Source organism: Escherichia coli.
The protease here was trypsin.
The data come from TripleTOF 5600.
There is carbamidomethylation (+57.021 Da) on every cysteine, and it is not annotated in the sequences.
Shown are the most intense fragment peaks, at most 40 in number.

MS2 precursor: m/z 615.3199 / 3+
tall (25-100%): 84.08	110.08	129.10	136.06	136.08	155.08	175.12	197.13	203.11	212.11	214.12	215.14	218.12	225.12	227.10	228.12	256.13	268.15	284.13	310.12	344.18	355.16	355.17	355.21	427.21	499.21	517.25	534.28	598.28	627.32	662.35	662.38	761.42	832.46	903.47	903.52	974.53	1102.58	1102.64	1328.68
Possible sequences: {"ATELTPEQAAAVKPFDR": "near certain, 99%"}
Chemical formula: C81H130N22O27
Calculated monoisotopic mass: 1842.9476 Da
Precursor error: -5.3 ppm
Bonds covered: 7 of 16
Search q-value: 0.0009
Observed mass: 1842.938 Da
Termini: one end was not made by the enzyme
Marked peaks:
- 155.08: b2-H2O
- 175.12: y1
- 214.12: internal-AAA
- 227.10: internal-PE
- 355.16: internal-PEQ
- 662.35: y5
- 761.42: y6
- 832.46: y7
- 974.53: y9
- 1102.58: y10
- 1328.68: y12